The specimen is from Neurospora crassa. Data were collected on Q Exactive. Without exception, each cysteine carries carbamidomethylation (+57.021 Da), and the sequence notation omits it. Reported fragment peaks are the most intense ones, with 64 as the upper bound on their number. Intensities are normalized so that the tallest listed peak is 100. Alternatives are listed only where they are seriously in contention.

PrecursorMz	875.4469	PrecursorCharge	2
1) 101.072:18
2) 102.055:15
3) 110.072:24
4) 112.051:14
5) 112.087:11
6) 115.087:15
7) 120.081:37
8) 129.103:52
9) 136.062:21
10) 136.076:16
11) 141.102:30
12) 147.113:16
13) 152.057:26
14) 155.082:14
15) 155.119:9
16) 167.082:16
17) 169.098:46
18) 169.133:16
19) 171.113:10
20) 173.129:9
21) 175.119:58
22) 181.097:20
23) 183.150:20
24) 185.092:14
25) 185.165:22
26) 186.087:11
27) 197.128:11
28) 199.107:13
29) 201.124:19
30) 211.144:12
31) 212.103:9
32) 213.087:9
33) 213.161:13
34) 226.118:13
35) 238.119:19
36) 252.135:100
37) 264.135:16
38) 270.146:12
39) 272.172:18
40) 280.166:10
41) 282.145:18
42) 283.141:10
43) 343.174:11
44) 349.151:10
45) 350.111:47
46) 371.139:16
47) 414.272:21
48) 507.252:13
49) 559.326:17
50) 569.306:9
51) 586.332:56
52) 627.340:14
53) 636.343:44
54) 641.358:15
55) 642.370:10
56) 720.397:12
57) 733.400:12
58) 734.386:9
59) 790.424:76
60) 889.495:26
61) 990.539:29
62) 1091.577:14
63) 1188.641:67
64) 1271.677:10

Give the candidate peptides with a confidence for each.
VLPAT[Phospho]PTTVGFPSNIR
Chance of being right: 0.99

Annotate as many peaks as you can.
imm(R-17) at 112.087, imm(F) at 120.081, y1 at 175.119, a2 at 185.165, b2 at 213.161, internal-PAT[Phospho] at 350.111, y5-17 at 569.306, y5 at 586.332, y12-98^2+ at 636.343, y6 at 733.400, y7 at 790.424, y8 at 889.495, y9 at 990.539, y10 at 1091.577, y11 at 1188.641, y12-98 at 1271.677

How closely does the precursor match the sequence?
The calculated m/z equals 875.4504; accordingly, the error equals -4.0 ppm.